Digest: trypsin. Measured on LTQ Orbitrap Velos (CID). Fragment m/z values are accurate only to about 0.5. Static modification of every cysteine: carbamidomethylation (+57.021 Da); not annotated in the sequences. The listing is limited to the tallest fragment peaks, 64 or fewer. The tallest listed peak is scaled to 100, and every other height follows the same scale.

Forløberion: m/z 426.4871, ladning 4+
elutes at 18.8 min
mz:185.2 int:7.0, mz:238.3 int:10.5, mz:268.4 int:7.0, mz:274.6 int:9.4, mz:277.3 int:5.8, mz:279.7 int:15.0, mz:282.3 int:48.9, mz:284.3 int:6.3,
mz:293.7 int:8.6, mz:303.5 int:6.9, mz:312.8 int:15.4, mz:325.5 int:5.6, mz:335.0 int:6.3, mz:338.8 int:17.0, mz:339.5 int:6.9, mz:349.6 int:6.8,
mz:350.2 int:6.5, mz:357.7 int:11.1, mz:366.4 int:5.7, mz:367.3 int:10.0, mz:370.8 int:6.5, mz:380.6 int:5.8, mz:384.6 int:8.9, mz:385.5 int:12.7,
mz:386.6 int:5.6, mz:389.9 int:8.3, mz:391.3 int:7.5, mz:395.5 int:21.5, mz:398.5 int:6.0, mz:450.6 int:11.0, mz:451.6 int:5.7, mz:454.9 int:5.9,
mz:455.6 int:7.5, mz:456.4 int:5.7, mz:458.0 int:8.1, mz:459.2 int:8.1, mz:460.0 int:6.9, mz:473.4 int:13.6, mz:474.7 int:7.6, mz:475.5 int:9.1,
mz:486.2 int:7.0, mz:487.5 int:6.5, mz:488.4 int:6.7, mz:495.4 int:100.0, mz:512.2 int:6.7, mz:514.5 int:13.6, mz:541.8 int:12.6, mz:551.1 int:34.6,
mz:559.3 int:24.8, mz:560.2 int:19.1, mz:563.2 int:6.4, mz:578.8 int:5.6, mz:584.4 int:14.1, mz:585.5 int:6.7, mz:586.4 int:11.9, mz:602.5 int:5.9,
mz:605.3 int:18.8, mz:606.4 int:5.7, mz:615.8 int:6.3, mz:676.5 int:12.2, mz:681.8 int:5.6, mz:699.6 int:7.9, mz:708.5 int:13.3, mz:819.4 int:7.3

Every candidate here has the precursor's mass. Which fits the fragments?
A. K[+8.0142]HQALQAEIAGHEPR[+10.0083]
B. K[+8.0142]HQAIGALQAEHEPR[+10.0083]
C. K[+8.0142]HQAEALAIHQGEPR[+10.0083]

K[+8.0142]HQALQAEIAGHEPR[+10.0083], labeled A.

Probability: 0.99
Peaks accounted for: 185.2 is y1 | 282.3 is y2 | 605.3 is y5 | 676.5 is y6 | 338.8 is y6(2+) | 395.5 is y7(2+) | 495.4 is y9(2+) | 559.3 is y10(2+) | 473.4 is b4 | 586.4 is b5 | 293.7 is b5(2+) | 357.7 is b6(2+) | 458.0 is b8(2+) | 514.5 is b9(2+) | 367.3 is b10(3+) or y10-18(3+) | 606.4 is y5 isotope